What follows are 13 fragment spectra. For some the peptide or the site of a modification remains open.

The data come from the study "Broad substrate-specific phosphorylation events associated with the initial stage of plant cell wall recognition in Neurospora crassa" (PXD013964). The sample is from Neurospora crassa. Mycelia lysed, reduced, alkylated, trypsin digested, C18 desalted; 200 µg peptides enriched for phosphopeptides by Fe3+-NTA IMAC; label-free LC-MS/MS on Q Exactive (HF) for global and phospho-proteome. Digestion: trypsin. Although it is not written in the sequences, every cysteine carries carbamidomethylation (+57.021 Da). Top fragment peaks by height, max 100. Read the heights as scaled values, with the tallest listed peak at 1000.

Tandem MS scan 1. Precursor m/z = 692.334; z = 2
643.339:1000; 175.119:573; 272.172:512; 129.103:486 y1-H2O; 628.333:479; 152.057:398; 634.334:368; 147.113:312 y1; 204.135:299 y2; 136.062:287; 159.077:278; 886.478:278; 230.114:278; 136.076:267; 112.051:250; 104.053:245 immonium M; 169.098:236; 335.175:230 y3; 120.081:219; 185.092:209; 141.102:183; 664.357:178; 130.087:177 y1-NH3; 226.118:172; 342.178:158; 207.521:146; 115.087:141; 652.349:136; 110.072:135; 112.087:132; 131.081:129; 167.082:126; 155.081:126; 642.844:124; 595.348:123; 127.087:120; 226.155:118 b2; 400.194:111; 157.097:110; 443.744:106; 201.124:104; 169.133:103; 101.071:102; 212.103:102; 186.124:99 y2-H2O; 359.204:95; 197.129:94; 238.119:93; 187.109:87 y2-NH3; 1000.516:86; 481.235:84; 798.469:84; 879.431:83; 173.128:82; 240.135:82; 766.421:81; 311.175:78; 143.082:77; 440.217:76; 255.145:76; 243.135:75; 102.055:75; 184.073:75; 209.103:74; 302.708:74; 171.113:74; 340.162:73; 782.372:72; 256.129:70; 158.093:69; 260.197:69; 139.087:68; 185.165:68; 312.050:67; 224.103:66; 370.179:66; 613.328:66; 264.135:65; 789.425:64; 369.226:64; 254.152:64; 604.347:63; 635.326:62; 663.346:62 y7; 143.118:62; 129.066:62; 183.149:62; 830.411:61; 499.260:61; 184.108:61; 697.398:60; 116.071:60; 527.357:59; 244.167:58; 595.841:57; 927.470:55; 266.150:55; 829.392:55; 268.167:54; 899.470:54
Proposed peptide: KPAGSS(ph)IGTAVMGK (confidence 20%) or KPAGS(ph)SIGTAVMGK (confidence 20%)

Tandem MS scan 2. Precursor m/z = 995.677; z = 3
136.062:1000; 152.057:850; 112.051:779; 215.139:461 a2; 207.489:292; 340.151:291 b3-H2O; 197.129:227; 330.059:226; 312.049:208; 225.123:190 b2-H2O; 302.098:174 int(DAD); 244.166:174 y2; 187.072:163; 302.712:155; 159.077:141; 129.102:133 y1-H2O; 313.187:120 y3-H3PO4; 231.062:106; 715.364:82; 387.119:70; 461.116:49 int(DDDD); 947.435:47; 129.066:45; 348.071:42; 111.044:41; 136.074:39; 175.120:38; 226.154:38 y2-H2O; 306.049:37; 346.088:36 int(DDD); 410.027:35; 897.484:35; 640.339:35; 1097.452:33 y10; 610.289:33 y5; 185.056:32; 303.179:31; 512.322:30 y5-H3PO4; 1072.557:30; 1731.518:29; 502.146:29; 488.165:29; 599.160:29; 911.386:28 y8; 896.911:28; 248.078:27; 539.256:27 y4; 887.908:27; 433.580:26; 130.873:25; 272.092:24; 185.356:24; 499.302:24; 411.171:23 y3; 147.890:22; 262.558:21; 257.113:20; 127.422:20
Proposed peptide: EIDADDS(ph)SDDVDDDDADADDADAKS(ph)PK (confidence 35%) or EIDADDSS(ph)DDVDDDDADADDADAKS(ph)PK (confidence 25%)

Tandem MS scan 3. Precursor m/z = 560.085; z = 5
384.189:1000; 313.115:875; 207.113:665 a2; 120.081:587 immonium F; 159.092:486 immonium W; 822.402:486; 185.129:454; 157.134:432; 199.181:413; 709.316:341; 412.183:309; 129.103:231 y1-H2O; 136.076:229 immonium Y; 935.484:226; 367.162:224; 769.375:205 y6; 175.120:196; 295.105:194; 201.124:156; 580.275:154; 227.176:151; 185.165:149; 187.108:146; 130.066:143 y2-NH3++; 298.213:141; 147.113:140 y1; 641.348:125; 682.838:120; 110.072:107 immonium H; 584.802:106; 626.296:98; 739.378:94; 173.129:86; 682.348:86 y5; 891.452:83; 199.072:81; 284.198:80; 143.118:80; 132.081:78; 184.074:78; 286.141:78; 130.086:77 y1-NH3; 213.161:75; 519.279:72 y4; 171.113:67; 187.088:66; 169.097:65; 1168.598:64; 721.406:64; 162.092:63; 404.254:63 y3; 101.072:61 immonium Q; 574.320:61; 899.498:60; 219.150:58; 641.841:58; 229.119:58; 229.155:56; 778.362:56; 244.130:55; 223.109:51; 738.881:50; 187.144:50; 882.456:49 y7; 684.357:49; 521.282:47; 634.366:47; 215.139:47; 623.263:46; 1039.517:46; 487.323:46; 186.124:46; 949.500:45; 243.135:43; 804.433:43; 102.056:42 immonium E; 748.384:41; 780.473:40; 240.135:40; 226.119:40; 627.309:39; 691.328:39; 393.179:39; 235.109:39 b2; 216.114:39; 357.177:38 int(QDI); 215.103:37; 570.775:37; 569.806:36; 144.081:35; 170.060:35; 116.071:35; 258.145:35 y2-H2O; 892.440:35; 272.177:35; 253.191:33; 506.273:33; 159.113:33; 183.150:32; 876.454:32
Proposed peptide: SFQDIVGHYSRPDLLWLSYDKEK (confidence 90%)
Bond coverage: 7 of 22
Protein: Arylacetonitrilase (B23G1.100, V5IPE4)

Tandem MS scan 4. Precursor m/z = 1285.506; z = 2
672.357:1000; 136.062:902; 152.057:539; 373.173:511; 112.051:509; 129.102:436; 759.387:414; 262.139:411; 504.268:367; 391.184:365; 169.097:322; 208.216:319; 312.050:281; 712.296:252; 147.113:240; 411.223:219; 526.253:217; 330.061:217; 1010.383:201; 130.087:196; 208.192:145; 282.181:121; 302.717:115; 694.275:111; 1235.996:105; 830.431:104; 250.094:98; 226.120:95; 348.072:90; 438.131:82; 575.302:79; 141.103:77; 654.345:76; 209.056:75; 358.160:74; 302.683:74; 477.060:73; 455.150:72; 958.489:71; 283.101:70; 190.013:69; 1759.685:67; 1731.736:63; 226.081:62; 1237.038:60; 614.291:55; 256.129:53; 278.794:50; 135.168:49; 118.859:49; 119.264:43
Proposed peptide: not identified

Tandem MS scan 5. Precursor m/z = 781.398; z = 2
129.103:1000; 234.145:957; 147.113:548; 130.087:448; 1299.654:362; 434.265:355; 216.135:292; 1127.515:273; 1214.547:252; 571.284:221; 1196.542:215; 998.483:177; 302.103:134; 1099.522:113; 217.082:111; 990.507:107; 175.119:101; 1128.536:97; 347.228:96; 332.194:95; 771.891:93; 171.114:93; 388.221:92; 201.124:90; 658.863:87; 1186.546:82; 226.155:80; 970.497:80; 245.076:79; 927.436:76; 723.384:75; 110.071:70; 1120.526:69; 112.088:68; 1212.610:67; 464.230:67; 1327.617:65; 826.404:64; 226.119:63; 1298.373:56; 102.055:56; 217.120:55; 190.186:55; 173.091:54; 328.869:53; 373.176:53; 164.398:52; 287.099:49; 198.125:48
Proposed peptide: no reliable match

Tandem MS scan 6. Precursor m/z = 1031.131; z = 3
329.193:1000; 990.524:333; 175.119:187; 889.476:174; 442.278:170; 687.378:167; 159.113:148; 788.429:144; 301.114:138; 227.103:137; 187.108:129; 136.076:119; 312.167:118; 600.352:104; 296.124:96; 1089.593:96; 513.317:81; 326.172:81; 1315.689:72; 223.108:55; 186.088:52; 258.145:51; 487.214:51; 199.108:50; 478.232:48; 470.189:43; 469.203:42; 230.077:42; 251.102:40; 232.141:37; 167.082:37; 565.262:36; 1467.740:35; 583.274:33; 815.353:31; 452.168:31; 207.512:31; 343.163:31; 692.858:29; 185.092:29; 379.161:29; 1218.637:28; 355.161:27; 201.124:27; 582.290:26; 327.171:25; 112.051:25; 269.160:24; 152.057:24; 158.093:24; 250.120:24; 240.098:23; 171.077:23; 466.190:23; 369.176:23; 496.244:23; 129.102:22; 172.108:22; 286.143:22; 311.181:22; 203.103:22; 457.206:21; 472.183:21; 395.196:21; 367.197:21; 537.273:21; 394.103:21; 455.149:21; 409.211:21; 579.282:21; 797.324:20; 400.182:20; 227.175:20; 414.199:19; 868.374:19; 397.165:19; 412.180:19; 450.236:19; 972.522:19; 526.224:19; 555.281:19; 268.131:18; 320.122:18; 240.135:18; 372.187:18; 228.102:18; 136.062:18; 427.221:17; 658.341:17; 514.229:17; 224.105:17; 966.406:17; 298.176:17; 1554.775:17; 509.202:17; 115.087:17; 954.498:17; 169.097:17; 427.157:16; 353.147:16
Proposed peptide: no confident match

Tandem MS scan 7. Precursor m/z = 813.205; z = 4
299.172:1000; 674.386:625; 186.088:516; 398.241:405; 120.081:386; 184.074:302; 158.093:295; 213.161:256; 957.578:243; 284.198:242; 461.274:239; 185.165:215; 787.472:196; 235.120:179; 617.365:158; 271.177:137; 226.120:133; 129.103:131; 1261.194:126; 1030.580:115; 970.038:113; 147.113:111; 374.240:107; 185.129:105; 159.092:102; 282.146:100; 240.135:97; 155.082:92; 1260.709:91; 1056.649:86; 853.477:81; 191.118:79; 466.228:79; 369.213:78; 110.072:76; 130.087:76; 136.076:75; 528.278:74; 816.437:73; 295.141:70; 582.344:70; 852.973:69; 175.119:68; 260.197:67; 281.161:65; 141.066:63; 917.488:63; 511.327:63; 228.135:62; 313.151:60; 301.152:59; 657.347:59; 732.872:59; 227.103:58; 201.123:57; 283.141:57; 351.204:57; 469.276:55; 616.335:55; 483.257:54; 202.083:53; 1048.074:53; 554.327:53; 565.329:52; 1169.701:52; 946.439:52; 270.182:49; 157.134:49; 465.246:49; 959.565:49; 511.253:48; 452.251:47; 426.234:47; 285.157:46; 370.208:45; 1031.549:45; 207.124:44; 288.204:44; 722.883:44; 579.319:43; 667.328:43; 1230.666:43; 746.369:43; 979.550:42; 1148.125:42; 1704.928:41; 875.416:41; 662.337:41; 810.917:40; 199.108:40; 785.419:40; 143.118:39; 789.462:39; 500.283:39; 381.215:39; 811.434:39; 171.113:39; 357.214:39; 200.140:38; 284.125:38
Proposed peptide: unassigned

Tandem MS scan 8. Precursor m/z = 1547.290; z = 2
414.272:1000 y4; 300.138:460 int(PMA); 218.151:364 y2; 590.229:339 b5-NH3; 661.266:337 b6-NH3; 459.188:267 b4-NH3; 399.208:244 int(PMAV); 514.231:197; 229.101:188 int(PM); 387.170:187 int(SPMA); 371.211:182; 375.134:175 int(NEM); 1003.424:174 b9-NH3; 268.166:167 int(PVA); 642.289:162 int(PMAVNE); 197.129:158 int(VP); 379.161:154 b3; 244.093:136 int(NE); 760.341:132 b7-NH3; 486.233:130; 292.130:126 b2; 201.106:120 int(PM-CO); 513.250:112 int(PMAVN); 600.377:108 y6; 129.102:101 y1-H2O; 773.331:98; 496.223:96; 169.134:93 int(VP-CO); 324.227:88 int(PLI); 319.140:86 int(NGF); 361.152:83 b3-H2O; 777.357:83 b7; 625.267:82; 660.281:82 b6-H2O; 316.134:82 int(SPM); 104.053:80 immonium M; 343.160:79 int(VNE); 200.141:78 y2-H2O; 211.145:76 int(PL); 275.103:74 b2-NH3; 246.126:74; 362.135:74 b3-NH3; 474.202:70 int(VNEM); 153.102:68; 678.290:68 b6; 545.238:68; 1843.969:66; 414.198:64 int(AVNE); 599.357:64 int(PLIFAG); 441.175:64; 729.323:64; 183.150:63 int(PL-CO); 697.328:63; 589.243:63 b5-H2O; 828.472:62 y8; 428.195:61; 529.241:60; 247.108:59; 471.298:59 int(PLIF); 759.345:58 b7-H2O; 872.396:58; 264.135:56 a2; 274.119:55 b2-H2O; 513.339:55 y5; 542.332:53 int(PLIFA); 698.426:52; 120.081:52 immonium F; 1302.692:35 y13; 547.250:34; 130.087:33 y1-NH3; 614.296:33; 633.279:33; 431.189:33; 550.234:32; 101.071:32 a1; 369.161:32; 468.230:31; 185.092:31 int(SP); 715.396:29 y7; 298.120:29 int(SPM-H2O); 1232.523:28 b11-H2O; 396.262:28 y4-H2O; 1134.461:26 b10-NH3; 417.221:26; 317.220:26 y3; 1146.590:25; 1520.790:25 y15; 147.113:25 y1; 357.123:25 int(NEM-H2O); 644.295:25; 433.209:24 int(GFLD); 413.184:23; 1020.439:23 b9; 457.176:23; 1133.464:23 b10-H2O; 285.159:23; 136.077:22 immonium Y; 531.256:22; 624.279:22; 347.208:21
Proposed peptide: QYSPMAVNEMVPLIFAGVNGFLDSVPVAK (confidence 99%)
Bond coverage: 15 of 28
Protein: ATP synthase subunit alpha, mitochondrial (atp-1, P37211)

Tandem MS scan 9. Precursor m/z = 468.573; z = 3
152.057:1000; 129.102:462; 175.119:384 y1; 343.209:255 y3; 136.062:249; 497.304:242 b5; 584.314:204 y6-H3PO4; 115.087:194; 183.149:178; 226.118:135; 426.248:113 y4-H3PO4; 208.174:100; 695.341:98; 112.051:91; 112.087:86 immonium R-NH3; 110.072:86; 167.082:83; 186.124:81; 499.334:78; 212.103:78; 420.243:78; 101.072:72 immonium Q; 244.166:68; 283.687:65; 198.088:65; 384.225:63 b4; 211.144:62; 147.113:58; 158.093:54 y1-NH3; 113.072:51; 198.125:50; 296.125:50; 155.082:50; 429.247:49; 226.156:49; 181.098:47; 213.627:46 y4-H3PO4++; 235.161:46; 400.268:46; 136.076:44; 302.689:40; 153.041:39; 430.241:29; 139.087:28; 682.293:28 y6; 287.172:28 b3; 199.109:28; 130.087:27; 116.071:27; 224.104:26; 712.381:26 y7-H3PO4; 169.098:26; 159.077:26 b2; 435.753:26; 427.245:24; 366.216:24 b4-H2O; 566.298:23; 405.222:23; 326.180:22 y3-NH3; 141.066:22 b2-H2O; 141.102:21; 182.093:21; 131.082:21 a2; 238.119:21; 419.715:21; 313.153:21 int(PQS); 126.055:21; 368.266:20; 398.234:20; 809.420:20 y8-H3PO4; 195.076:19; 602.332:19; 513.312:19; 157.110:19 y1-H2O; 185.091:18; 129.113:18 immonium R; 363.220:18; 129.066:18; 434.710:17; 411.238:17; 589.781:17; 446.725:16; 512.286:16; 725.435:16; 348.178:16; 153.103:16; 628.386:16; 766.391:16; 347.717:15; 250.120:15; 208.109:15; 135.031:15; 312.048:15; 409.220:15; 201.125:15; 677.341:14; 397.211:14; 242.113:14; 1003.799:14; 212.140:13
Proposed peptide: TGKPIPQSAT(ph)PAR (confidence 95%)
Bond coverage: 7 of 12
Protein: Vacuolar protein sorting-associated protein 1 (NCU04100, Q7S7H9)

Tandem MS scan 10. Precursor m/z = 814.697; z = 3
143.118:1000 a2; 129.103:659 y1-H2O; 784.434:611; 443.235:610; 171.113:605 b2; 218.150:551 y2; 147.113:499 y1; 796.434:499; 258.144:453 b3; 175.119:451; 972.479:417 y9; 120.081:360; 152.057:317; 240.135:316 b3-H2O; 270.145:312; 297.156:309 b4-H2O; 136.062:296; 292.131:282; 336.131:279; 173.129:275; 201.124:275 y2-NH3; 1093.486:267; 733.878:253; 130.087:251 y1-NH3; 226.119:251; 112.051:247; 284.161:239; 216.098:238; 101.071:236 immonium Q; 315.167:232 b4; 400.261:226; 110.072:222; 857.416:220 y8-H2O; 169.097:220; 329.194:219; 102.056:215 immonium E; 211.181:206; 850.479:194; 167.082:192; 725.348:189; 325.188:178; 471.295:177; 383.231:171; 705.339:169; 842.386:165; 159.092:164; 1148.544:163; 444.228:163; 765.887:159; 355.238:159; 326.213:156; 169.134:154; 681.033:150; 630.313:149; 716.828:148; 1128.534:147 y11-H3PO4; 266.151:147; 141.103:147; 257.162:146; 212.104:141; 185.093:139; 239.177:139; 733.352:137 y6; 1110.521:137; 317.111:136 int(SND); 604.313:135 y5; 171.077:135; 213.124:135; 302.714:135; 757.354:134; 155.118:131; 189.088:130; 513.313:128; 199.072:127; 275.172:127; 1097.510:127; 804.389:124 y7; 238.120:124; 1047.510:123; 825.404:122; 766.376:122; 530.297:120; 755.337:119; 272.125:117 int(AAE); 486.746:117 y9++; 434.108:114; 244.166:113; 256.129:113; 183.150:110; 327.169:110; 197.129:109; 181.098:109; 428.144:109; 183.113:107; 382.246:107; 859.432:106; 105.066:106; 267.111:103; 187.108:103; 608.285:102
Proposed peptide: GLSGLSQSNDASVSS(ph)PAAERDDAK (confidence 75%) or GLSGLSQSNDASVS(ph)SPAAERDDAK (confidence 10%)
Protein: Translation initiation factor 4E (NCU03717, Q7S7Y2)

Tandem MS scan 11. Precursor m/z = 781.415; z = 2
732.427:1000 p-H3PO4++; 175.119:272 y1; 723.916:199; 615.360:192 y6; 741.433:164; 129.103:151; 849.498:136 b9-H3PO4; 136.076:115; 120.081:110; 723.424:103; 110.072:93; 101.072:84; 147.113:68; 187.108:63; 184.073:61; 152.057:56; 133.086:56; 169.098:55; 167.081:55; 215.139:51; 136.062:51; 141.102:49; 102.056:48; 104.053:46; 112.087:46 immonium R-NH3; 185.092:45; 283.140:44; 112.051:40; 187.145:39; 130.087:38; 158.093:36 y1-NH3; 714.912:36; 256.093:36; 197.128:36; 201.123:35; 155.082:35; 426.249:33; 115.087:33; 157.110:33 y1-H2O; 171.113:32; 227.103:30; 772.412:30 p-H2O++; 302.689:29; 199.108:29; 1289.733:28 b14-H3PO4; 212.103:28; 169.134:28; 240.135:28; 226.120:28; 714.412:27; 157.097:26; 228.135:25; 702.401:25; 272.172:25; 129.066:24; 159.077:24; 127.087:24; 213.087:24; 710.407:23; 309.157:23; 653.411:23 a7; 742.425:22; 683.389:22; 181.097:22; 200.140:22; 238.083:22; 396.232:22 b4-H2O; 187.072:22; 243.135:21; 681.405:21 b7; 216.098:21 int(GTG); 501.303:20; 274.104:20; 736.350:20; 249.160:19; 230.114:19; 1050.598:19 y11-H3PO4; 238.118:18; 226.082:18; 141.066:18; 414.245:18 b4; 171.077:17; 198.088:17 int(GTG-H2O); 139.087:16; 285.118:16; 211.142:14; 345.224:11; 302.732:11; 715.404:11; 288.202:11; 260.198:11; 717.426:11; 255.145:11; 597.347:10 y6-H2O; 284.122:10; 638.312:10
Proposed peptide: RVASPAVVS(ph)PGTGKR (confidence 90%)
Bond coverage: 4 of 14
Protein: Uncharacterized protein (NCU07192, Q1K5V2)

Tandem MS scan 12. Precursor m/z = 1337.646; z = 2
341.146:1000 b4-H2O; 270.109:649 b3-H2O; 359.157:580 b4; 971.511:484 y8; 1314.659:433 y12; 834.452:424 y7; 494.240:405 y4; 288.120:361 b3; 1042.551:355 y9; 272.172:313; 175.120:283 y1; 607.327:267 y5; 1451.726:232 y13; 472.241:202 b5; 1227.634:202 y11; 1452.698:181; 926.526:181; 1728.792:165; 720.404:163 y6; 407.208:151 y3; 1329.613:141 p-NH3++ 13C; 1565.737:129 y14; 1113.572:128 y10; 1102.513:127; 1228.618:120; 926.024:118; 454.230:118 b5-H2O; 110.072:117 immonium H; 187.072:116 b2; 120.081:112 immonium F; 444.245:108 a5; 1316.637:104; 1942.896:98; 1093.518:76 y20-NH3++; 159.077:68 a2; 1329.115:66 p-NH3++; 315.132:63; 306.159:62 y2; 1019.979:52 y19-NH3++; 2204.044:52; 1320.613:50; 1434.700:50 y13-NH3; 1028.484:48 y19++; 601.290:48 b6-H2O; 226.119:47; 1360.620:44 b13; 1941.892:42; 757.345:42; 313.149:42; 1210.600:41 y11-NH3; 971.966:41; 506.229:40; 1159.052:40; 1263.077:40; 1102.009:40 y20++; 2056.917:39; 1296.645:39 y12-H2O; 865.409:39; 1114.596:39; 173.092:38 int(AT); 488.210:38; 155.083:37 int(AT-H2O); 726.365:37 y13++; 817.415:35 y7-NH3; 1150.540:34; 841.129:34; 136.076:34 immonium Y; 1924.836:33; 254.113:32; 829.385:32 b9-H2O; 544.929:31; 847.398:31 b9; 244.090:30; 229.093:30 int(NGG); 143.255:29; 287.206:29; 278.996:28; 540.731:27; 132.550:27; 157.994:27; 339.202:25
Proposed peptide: DATAIFNGGVYNHSNAAHNLLSTMR (confidence 99%)
Bond coverage: 20 of 24
Protein: Acyl-CoA desaturase (NCU05259, Q7S8C6)

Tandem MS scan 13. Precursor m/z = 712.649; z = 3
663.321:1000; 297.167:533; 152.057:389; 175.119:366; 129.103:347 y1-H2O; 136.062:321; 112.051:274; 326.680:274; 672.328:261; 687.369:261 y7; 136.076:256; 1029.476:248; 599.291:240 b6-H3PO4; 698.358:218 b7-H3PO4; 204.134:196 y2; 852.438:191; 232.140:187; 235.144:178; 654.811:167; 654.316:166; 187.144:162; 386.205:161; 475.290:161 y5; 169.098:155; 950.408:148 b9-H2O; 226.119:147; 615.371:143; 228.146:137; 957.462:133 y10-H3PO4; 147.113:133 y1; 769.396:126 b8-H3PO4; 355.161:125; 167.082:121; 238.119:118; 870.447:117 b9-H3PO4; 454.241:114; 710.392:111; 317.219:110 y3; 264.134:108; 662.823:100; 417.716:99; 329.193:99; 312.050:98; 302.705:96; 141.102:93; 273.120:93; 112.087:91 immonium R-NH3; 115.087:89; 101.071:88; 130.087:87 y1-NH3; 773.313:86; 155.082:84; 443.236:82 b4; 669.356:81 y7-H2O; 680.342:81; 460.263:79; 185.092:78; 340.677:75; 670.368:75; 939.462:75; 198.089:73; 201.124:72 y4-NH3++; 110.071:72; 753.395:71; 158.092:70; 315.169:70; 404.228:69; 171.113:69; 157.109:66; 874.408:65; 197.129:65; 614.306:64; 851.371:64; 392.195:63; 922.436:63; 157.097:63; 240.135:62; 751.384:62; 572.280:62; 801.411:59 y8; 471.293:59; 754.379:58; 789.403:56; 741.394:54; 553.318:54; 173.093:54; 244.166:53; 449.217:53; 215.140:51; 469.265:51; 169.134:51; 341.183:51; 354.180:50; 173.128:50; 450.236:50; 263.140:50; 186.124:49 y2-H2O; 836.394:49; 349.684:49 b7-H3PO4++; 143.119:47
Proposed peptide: RNTASS(ph)VATLS(ph)SNPDGTLGK (confidence 50%) or RNTAS(ph)SVATLS(ph)SNPDGTLGK (confidence 40%)
Protein: GTPase-activating protein GYP5 (NCU08499, Q7RUP0)